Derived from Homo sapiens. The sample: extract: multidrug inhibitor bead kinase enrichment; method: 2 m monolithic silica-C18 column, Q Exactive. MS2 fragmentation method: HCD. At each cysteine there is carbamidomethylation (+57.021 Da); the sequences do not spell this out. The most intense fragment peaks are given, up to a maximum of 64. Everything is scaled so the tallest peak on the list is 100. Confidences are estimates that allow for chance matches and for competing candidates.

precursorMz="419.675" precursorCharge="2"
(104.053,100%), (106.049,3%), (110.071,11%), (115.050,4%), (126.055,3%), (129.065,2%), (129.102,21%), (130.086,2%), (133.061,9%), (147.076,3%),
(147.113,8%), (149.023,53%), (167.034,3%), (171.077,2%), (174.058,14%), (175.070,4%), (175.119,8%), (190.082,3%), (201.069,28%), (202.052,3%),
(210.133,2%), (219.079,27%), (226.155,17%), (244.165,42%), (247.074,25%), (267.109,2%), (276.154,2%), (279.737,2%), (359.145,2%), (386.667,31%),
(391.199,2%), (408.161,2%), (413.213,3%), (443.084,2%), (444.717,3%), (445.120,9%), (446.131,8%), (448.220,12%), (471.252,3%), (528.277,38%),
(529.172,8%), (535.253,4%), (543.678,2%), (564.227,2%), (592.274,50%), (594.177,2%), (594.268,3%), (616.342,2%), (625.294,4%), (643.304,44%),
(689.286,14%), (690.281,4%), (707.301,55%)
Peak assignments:
- y1, 147.113
- y2, 244.165
- y3, 391.199
- y4, 448.220
- y5, 535.253
- y6, 592.274
- y7, 707.301
- b2, 247.074
- y1-H2O, 129.102
- y1-NH3, 130.086
- y2-H2O, 226.155
- y5-CH4SO, 471.252
- y6-CH4SO, 528.277
- y7-CH4SO, 643.304
- y7-H2O, 689.286
- y7-NH3, 690.281
- a2, 219.079
- immonium M, 104.053
Assignment: MDGSGM(+15.99)PK
Estimated probability: 99%
Modifications: oxidation on M6 | Chemical formula: C32H55N9O13S2 | Intensity explained: 65% | Bonds covered: 7 of 7